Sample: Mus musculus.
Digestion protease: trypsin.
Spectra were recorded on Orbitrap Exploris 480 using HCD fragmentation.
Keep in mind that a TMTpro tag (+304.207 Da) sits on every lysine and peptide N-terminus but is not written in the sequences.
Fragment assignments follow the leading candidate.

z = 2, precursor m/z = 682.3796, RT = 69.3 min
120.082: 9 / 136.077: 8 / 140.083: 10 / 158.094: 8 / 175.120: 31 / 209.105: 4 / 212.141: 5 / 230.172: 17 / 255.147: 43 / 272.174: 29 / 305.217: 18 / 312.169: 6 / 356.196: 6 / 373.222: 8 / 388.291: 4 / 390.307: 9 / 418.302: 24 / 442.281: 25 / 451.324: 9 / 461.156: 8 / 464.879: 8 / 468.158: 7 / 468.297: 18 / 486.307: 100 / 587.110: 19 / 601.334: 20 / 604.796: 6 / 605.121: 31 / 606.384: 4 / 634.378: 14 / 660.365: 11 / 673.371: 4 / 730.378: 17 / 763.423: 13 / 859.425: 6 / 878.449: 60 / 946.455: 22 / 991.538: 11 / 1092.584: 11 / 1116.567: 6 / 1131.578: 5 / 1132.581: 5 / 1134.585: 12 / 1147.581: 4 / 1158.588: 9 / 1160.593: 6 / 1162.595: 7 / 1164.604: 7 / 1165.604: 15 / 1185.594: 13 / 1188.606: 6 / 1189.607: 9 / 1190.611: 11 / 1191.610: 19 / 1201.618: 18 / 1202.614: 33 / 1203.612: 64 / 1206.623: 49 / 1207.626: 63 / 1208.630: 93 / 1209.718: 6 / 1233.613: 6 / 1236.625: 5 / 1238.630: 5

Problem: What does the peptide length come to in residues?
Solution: It has 9 residues.

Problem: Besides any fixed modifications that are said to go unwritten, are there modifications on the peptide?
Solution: No, none.

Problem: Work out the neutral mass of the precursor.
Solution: It is 1362.745 Da, since (m/z − 1.00728) × 2 gives that value.

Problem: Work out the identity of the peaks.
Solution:
- 175.120: y1
- 272.174: y2
- 373.222: y3
- 486.307: y4
- 601.334: y5
- 730.378: y6
- 859.425: y7
- 946.455: y8
- 418.302: b1
- 634.378: b3
- 763.423: b4
- 878.449: b5
- 991.538: b6
- 1092.584: b7
- 158.094: y1-NH3
- 255.147: y2-NH3
- 356.196: y3-NH3
- 468.297: y4-H2O
- 390.307: a1
- 606.384: a3
- 673.371: precursor-H2O(2+)
- 461.156: internal SEED
- 305.217: intact tag

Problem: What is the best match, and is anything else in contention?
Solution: ISEEDLTPR
Conf.: near certain, 99%
Could also be: nothing close